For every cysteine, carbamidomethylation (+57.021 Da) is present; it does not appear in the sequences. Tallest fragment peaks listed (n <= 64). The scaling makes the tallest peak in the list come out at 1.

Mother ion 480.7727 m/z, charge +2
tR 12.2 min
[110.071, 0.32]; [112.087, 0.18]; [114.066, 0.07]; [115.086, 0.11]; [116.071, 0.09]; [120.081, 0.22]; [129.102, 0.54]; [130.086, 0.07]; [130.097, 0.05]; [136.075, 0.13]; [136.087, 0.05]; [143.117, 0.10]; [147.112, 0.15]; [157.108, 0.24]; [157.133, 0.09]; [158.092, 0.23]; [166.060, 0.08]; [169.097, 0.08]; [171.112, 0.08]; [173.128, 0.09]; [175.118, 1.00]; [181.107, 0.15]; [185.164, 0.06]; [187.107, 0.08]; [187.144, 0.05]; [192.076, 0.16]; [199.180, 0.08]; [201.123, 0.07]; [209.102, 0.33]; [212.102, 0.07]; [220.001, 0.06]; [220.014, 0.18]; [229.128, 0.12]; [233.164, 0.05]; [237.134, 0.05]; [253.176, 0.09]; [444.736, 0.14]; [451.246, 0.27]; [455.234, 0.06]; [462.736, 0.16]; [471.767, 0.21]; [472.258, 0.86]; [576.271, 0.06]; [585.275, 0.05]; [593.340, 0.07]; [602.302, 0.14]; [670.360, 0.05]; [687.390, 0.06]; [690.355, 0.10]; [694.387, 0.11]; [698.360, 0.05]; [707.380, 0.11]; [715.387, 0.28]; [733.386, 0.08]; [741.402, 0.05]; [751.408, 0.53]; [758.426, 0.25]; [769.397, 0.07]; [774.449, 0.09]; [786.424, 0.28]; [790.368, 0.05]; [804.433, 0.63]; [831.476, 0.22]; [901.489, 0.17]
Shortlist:
1) RPNSFLAR - 0.99
Chemical formula: C42H69N15O11 | Precursor error: +0.8 ppm | Intensity explained: 50% | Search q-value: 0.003
Fragment matches: 112.087 (imm. R-17); 120.081 (imm. F); 157.108 (y1-18); 158.092 (y1-17); 175.118 (y1); 212.102 (internal-PN); 229.128 (y2-17); 237.134 (b2-17); 455.234 (b4); 471.767 (precursor-18(2+)); 472.258 (precursor-17(2+)); 585.275 (b5-17); 593.340 (y5); 602.302 (b5); 687.390 (a6); 690.355 (y6-17); 698.360 (b6-17); 707.380 (y6); 715.387 (b6); 758.426 (a7); 769.397 (b7-17); 786.424 (b7); 804.433 (y7)

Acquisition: Recorded for this sample: organism: Homo sapiens; material: ancient dental calculus; protein fraction: insoluble (GuHCl). The digestion used trypsin.